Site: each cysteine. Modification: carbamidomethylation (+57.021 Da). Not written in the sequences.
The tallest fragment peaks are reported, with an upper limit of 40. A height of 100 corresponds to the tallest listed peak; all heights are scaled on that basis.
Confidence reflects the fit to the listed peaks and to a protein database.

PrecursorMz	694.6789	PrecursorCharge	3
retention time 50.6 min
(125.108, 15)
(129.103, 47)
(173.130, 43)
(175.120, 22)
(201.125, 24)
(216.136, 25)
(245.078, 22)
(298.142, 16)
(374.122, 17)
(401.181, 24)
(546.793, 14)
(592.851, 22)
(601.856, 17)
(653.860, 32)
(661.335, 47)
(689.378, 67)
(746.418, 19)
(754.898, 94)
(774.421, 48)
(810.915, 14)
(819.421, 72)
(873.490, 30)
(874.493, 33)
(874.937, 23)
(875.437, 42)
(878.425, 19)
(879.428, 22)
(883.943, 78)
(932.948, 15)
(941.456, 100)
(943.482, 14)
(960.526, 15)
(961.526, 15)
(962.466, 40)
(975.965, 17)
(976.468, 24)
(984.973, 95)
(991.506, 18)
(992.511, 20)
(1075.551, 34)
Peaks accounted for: 173.130 = a2 | 175.120 = y1 | 201.125 = b2 | 245.078 = int. DE | 298.142 = b3-H2O | 374.122 = int. DEE | 546.793 = y8(2+) | 653.860 = y10(2+) | 689.378 = y11(2+) | 754.898 = y12(2+) | 819.421 = y13(2+) | 874.937 = y14-H2O(2+) | 875.437 = y6-NH3 | 883.943 = y14(2+) | 932.948 = y15-NH3(2+) | 941.456 = y15(2+) | 962.466 = y7-NH3 | 975.965 = y16-H2O(2+) | 976.468 = y16-NH3(2+) | 984.973 = y16(2+) | 1075.551 = y8-NH3
Assignment: LSDEEMATILSFNRNWR
Match probability: 99%
Share of listed intensity explained: 66%
Backbone bonds with an ion: 9 of 16

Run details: Material from Homo sapiens was analysed. enzyme=trypsin. The fragmentation method was HCD.